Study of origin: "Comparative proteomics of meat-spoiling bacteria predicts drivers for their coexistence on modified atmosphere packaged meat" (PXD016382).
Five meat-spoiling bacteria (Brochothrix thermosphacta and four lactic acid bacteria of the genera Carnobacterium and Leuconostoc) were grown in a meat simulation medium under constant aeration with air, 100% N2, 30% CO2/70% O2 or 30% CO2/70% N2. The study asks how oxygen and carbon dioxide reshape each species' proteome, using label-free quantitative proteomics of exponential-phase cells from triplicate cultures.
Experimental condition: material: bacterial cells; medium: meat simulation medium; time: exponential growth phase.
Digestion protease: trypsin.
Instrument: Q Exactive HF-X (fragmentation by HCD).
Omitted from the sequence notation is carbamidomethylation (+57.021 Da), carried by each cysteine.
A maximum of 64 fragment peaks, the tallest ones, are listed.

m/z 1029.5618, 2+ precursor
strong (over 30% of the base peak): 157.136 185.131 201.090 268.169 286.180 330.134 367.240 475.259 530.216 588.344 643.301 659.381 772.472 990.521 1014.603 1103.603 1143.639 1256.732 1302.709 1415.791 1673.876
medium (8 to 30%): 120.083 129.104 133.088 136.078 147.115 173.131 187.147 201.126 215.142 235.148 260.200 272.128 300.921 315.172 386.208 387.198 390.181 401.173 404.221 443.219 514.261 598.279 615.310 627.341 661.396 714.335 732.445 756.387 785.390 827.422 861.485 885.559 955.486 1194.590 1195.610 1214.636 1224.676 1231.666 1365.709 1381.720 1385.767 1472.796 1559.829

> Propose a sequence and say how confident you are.
AITVNSSELEEIIALAQEK (prob. 90%)

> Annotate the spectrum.
129.104 (y1-H2O); 147.115 (y1); 157.136 (a2); 173.131 (internal TV-CO); 185.131 (b2); 187.147 (internal IT-CO); 201.126 (internal TV); 215.142 (internal IT); 268.169 (b3-H2O); 286.180 (b3); 315.172 (internal TVN); 367.240 (b4-H2O); 386.208 (y3-H2O); 387.198 (y3-NH3); 404.221 (y3); 475.259 (y4); 588.344 (y5); 659.381 (y6); 772.472 (y7); 785.390 (b8-NH3); 885.559 (y8); 1014.603 (y9); 1143.639 (y10); 1256.732 (y11); 1381.720 (b13-H2O); 1385.767 (y12); 1472.796 (y13); 1559.829 (y14); 1673.876 (y15)

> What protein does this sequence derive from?
Putative oxidoreductase, NAD-binding domain protein (BTBSAS_40125, A0A2X0S8Z2, Brochothrix thermosphacta), residues 104 to 122 (other genes whose proteins hold it: 1).

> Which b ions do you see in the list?
b2 and b3.

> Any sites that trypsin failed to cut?
Missed cleavages: none.

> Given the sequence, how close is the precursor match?
The theoretical m/z is 1029.5519, which gives an error of +9.6 ppm.